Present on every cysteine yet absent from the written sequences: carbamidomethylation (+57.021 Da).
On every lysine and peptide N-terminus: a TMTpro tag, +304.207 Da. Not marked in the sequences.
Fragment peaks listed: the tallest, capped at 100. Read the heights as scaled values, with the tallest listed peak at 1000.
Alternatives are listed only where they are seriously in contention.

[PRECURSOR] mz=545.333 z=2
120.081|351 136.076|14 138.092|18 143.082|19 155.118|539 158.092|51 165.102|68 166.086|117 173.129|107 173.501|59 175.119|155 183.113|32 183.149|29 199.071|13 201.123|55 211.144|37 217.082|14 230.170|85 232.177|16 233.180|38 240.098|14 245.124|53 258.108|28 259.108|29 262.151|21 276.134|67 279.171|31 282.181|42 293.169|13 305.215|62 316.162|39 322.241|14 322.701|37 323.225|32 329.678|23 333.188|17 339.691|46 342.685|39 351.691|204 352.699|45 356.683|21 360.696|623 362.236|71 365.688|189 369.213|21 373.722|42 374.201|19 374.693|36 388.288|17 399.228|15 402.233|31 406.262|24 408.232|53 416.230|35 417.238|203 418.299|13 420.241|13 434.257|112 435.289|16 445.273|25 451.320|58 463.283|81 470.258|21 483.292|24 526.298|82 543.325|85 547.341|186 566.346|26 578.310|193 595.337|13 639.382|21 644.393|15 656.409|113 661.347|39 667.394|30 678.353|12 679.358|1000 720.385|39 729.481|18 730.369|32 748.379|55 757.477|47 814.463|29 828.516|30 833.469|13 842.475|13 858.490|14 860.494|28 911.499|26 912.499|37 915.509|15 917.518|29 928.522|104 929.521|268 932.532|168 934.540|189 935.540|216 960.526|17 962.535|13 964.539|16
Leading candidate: ELPLASR, 90%
Modifications: only the fixed ones | Chemical formula: C42[13C]7H85N11[15N]2O14 | Share of listed intensity explained: 15% | Bonds covered: 6 of 6 | Residues whose order the peaks leave open: none
Matched peaks: 158.092 [y1-NH3], 175.119 [y1], 245.124 [y2-NH3], 262.151 [y2], 305.215 [intact tag], 316.162 [y3-NH3], 333.188 [y3], 406.262 [a1], 434.257 [b1], 526.298 [y5-NH3], 543.325 [y5], 547.341 [b2], 639.382 [y6-NH3], 644.393 [b3], 656.409 [y6], 729.481 [a4], 757.477 [b4], 828.516 [b5]

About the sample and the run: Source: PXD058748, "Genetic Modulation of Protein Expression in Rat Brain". Sample source (organism): Rattus norvegicus. Recorded for this sample: material: whole brain. Enzyme used for proteolysis: trypsin. Data were collected with HCD fragmentation on Orbitrap Fusion.